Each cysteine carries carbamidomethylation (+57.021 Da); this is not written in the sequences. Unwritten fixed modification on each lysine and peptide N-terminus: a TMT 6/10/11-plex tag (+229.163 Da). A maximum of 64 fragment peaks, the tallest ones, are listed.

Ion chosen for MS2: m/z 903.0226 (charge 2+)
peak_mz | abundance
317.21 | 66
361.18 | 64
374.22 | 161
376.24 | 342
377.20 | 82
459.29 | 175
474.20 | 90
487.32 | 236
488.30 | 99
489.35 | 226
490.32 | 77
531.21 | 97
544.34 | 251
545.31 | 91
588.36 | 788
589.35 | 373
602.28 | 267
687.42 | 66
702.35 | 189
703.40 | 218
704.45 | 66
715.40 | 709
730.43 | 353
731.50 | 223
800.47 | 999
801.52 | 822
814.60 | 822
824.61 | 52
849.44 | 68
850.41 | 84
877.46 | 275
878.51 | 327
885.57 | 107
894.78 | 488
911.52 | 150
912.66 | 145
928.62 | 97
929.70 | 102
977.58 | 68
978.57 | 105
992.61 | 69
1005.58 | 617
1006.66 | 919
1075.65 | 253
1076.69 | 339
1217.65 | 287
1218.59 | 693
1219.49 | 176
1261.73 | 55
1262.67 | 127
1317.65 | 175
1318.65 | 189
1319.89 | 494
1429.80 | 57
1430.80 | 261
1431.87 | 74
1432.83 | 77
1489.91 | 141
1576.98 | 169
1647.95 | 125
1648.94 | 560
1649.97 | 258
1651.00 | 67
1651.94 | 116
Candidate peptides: {"SGIGWFQPDVLK": "99%"}
Elemental formula: C80[13C]8H135N17[15N]2O21 | Theoretical neutral mass: 1804.0289 Da | Intensity explained: 42% | Bonds covered: 11 of 11 | Order not shown by the fragments: none
Identified fragments: y1 +K (376.24) | y2 +L (489.35) | y3 +V (588.36) | y4 +D (703.40) | y5 +P (800.47) | y6 +Q (928.62) | y7 +F (1075.65) | y8 +W (1261.73) | y9 +G (1318.65) | b1 +S (317.21) | b2 +G (374.22) | b3 +I (487.32) | b4 +G (544.34) | b5 +W (730.43) | b6 +F (877.46) | b7 +Q (1005.58) | b9 +PD (1217.65) | b11 +VL (1429.80) | y6-NH3 (911.52) | a3 (459.29) | a5 (702.35) | a6 (849.44) | a7 (977.58) | y1 iso1 (377.20) | b3 iso1 (488.30) | y2 iso1 (490.32) | b4 iso1 (545.31) | y3 iso1 (589.35) | y4 iso1 (704.45)

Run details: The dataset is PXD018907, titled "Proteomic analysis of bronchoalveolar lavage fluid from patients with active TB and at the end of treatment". Sampled organism(s): Homo sapiens. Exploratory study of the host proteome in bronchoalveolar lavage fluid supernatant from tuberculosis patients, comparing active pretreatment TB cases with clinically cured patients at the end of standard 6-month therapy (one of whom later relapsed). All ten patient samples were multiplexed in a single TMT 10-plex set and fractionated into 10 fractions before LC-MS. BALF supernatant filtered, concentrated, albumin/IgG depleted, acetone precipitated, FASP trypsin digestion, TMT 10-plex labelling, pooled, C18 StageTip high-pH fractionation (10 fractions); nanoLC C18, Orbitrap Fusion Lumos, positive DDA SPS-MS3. The peptides come from proteins digested with trypsin. Spectra were acquired by CID fragmentation; the instrument was Orbitrap Fusion Lumos. Fragment tolerance: 0.5 m/z.